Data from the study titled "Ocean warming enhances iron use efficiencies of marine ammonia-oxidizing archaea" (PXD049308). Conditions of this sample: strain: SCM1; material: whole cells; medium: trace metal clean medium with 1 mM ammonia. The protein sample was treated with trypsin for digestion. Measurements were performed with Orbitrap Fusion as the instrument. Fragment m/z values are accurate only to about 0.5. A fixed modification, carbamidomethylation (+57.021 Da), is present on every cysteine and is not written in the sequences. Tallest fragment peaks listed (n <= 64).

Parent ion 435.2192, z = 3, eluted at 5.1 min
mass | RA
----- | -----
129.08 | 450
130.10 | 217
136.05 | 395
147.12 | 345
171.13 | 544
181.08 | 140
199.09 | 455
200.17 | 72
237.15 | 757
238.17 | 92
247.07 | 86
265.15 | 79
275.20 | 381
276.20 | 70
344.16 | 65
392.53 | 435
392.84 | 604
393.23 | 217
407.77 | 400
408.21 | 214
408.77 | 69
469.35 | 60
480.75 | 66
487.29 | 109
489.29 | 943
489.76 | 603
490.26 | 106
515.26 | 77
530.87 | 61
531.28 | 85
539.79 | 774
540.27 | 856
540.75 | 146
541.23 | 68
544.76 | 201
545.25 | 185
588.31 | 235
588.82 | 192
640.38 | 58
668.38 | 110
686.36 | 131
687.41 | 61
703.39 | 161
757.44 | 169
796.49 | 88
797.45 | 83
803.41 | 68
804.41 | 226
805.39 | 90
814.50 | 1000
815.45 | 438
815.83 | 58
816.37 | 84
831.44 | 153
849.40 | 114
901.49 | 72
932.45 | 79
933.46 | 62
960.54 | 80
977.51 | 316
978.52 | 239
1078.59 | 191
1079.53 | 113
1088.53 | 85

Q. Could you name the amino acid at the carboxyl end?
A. Lysine (K)

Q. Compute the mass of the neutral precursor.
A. The expression (m/z − 1.00728) × 3 evaluates to 1302.636 Da.

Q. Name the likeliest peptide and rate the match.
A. GAPTYGGGRPDGAK
Assignment confidence: 0.99

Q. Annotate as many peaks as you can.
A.
y9	814.50
y10^2+	489.29
y11^2+	539.79
y12^3+	392.84
b2	129.08
y9 M+1	815.45
y9^2+	407.77
Y immonium	136.05
y3	275.20
y1	147.12
y10	977.51
y10 M+1	978.52
y12^2+	588.31
y11	1078.59
y8	757.44
y11 M+1	1079.53
y5	487.29
b11^2+	515.26
y11-H2O^2+	530.87
y5-H2O	469.35

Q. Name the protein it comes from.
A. Small ribosomal subunit protein uS5 (Nmar_0399, A9A596), residues 17 to 30.

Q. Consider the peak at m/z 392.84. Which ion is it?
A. The peak at m/z 392.84 is assigned to y12^3+, which represents the last 12 residues (PTYGGGRPDGAK), charge 3+.